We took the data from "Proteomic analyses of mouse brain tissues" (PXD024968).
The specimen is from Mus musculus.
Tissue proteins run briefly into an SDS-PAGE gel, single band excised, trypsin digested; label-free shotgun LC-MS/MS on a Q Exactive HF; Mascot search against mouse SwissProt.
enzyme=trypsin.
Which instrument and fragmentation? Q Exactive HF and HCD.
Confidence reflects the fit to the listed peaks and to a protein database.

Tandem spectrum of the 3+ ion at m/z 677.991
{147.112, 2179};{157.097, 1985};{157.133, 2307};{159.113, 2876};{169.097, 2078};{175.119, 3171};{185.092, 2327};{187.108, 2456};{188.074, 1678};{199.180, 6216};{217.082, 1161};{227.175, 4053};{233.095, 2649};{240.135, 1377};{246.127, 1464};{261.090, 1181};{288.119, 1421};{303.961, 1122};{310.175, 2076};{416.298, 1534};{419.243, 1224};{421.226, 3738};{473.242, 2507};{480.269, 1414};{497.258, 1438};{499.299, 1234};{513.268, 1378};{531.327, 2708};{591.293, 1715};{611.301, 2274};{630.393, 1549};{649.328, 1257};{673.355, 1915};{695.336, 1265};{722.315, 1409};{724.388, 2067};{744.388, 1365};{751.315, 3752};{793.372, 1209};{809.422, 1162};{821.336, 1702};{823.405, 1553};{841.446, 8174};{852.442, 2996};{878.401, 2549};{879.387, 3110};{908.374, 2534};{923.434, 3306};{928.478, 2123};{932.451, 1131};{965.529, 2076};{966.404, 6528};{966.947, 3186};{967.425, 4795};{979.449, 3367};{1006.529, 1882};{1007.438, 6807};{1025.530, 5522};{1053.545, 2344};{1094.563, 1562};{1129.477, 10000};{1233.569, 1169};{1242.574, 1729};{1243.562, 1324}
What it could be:
- VSAENAAGVGEPSPATVYYK with a sodium ion in place of a proton (+21.982 Da); the site is not settled | 90%
Protein: Titin (Ttn, A2ASS6) | Protein positions: 25682-25701
Fragment assignments:
| m/z | ion |
|---|---|
| 147.112 | y1 |
| 310.175 | y2 |
| 473.242 | y3 |
| 673.355 | y5 |
| 744.388 | y6 |
| 841.446 | y7 |
| 421.226 | y7(2+) |
| 928.478 | y8 |
| 1025.530 | y9 |
| 513.268 | y9(2+) |
| 1233.569 | y11 |
| 695.336 | y13(2+) |
| 923.434 | y18(2+) |
| 966.947 | y19(2+) |
| 187.108 | b2 |
| 1007.438 | b11 |
| 169.097 | b2-H2O |
| 240.135 | b3-H2O |
| 159.113 | a2 |
| 979.449 | a11 |
| 288.119 | int SAE |